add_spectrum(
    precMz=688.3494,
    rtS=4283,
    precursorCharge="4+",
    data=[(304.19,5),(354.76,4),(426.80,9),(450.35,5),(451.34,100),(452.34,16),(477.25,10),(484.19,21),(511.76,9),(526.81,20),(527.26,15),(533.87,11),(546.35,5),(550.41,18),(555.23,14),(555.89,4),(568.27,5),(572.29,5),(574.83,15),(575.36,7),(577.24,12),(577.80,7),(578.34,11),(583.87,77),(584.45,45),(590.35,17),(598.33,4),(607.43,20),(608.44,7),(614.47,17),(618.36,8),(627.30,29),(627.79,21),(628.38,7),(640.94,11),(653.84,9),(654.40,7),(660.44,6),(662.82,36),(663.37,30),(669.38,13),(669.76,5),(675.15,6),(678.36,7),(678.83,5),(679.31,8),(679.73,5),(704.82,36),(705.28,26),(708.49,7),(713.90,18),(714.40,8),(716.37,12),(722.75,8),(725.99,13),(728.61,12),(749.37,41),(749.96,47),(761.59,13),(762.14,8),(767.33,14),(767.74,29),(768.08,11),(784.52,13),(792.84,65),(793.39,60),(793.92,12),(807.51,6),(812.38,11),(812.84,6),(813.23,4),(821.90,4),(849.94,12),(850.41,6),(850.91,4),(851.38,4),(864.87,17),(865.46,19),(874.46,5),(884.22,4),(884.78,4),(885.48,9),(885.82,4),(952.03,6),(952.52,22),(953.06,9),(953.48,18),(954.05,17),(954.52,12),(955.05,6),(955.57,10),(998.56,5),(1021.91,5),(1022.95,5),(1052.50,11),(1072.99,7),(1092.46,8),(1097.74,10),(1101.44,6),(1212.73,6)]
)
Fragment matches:
ion	m/z
y(1)	451.34
y(2)	550.41
y(3)	607.43
y(4)	708.49
y(9)(2+)	583.87
y(11)(2+)	662.82
y(15)(2+)	849.94
b(2)	477.25
b(7)	1052.50
b(11)(2+)	713.90
b(12)(2+)	749.37
b(13)(2+)	792.84
b(15)(2+)	864.87
y(3)-NH3	590.35
y(5)-H2O	761.59
b(11)-H2O(2+)	704.82
y(1) 13C	452.34
y(3) 13C	608.44
Likeliest peptide: [TMTpro]-DGTPDYVTDSAASGSGWATGVK[TMTpro] (very strong, 99%)
Theoretical neutral mass: 2749.3692 Da | Mass error: -0.3 ppm | Bonds covered: 10 of 21 | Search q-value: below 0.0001 | Source protein: Alkaline phosphatase (KY5_4199c, A0A291QCJ4) | Location: 100-121

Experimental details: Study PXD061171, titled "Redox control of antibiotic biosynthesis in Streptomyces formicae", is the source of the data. Sample origin: Streptomyces formicae. Experimental condition: material: whole-cell biomass; medium: SFM agar; time: 5 days growth. Proteolytic enzyme: trypsin. Fragmentation by CID; spectra measured on Orbitrap Eclipse. Fragment masses are of low resolution, good to about 0.5 m/z.